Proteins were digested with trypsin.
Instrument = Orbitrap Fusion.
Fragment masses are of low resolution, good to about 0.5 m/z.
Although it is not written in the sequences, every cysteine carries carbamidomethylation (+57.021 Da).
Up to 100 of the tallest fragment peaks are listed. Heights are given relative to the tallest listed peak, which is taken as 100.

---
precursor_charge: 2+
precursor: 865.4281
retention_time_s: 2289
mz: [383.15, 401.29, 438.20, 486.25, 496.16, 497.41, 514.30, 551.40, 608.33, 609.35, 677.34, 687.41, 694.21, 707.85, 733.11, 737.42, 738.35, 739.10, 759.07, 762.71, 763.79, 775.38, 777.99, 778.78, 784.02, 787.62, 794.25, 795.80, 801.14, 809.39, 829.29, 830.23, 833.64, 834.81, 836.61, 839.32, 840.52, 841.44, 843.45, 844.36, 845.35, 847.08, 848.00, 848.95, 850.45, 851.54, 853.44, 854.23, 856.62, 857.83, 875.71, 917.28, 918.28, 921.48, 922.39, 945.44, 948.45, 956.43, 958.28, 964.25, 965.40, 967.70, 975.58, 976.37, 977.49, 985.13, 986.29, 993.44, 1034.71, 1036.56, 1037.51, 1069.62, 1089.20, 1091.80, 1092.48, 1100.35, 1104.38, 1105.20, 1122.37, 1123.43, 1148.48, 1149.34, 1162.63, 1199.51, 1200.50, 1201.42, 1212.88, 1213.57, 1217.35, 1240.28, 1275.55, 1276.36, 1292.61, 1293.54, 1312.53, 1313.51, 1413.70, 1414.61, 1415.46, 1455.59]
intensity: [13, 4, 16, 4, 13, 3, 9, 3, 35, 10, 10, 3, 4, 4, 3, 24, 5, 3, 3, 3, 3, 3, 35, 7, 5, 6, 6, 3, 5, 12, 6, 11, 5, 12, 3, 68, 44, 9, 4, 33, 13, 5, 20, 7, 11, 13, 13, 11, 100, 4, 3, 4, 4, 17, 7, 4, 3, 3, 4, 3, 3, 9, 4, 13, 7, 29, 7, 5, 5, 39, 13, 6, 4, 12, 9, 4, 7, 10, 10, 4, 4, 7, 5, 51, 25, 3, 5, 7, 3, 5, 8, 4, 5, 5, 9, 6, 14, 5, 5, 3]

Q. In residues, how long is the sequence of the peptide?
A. 15 residues in total.

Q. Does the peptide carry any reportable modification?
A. No, none.

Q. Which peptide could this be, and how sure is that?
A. QGMTLYDALEGLYQK - almost certain, 99%

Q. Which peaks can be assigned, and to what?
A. 438.20 [y3], 514.30 [b5-17], 551.40 [y4], 608.33 [y5], 609.35 [y5+i], 677.34 [b6-17], 737.42 [y6], 738.35 [y6+i], 809.39 [b7], 850.45 [y7], 856.62 [precursor-18^2], 921.48 [y8], 922.39 [y8+i], 976.37 [b9-17], 977.49 [b9-17+i], 993.44 [b9], 1036.56 [y9], 1037.51 [y9+i], 1122.37 [b10], 1123.43 [b10+i], 1199.51 [y10], 1200.50 [y10+i], 1275.55 [b12-17], 1276.36 [b12-17+i], 1292.61 [b12], 1293.54 [b12+i], 1312.53 [y11], 1313.51 [y11+i], 1413.70 [y12], 1414.61 [y12+i], 1455.59 [b13]

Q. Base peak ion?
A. The ion observed at m/z 856.62 is precursor-18^2. It represents the whole peptide after loss of water.

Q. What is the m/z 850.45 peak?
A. m/z 850.45 = y7; the last 7 residues (LEGLYQK), charge 1+.